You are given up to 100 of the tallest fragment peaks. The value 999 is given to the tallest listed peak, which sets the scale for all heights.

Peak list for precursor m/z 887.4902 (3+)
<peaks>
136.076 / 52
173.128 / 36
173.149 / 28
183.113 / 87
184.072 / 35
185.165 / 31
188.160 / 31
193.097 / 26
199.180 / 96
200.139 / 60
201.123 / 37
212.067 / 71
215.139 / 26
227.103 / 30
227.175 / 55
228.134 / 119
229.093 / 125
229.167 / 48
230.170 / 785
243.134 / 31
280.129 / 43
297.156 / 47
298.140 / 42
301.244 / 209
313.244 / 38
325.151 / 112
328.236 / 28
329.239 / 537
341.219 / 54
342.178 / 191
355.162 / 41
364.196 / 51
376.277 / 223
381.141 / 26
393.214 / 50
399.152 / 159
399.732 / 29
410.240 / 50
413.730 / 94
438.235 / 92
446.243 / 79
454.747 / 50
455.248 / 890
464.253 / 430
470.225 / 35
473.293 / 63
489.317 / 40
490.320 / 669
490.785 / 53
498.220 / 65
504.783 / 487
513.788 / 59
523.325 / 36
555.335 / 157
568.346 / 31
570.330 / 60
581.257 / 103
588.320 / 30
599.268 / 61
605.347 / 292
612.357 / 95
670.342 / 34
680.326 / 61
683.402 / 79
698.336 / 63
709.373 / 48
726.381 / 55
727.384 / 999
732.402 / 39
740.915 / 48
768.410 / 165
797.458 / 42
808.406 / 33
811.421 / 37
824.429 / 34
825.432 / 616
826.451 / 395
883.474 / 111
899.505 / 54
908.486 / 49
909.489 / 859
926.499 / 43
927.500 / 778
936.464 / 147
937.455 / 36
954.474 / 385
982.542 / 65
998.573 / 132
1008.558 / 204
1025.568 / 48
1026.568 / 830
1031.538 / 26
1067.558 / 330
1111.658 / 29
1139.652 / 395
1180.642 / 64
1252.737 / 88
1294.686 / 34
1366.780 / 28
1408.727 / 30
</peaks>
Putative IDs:
* (tmt)-VPEGDVTVILNNLLEGYDNK(tmt) (high, 99%)
PTMs: a TMT 6/10/11-plex tag on the N-terminus and a TMT 6/10/11-plex tag on K20; Chemical formula: C113[13C]8H196N26[15N]2O38; Monoisotopic mass: 2659.4474 Da; Matched intensity: 72%; Bond coverage: 18 of 19; Protein: Gamma-aminobutyric acid receptor subunit gamma-2 (Gabrg2, P18508); Residues: 60-79; Organism: Rattus norvegicus; Order taken from the database: P2-E3
What each peak is: y1 at 376.277; y2 at 490.320; y3 at 605.347; y4 at 768.410; y5 at 825.432; y6 at 954.474; y7 at 1067.558; y8 at 1180.642; y9 at 1294.686; y10 at 1408.727; b1 at 329.239; b3 at 555.335; b4 at 612.357; b5 at 727.384; b6 at 826.451; b7 at 927.500; b8 at 1026.568; b9 at 1139.652; b10 at 1252.737; b11 at 1366.780; y2-NH3 at 473.293; y3-NH3 at 588.320; y5-NH3 at 808.406; y6-H2O at 936.464; y6-NH3 at 937.455; b5-H2O at 709.373; b7-H2O at 909.489; b8-H2O at 1008.558; a1 at 301.244; a7 at 899.505; a8 at 998.573; a9 at 1111.658; internal-VT-CO at 173.128; internal-VT-H2O at 183.113; internal-IL-CO at 199.180; internal-LN-CO at 200.139; internal-VT at 201.123; internal-LE-CO at 215.139; internal-PE at 227.103; internal-IL at 227.175; internal-LN at 228.134; internal-NN at 229.093; internal-LE at 243.134; internal-ILN at 341.219; internal-LNN at 342.178; internal-PEGD at 399.152; internal-PEGDV at 498.220; internal-PEGDVT at 599.268; immonium Y at 136.076; intact tag at 230.170

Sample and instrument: Origin (species): Rattus norvegicus. Conditions of this sample: material: whole brain. Protein digestion was performed with trypsin. The fragmentation method was HCD, and the measurements were made on Orbitrap Fusion.